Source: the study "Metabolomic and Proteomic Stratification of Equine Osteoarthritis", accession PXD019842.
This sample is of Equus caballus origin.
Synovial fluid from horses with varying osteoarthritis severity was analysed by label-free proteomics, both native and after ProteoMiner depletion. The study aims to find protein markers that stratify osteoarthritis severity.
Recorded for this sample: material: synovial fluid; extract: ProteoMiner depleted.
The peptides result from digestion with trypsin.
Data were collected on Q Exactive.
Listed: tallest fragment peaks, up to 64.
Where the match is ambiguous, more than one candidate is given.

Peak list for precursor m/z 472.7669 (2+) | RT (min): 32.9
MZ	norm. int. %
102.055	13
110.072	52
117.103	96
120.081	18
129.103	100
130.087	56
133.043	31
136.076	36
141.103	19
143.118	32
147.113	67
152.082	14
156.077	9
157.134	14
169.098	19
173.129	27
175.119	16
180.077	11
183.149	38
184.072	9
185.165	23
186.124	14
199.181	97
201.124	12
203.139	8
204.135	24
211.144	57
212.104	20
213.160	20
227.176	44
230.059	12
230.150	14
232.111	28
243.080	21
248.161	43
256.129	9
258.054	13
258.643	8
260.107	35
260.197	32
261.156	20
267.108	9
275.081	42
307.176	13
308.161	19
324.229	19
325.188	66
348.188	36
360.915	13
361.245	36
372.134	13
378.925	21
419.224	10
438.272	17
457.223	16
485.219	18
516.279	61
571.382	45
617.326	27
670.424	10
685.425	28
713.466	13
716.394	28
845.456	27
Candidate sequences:
- VC(cam)NPIITK [99%]
Modified residues: carbamidomethylation on C2
Elemental formula: C41H73N11O12S
Theoretical neutral mass: 943.5161 Da
Precursor mass error: +3.3 ppm
Explained intensity: 35%
Bond coverage: 6 of 7
What each peak is: 129.103 = y(1)-18, 130.087 = y(1)-17, 133.043 = C(cam) immonium, 147.113 = y(1), 230.150 = y(2)-18, 232.111 = a(2), 248.161 = y(2), 260.107 = b(2), 324.229 = int PII, 325.188 = int NPI, 361.245 = y(3), 372.134 = int C(cam)NP, 438.272 = int NPII, 485.219 = int C(cam)NPI, 571.382 = y(5), 685.425 = y(6), 845.456 = y(7)
Likely interfering peptide: LLVTPASGGK, charge 2, m/z 471.79; its peaks: 204.135 = y(2), 227.176 = b(2), 261.156 = y(3), 348.188 = y(4), 419.224 = y(5), 516.279 = y(6), 617.326 = y(7), 716.394 = y(8)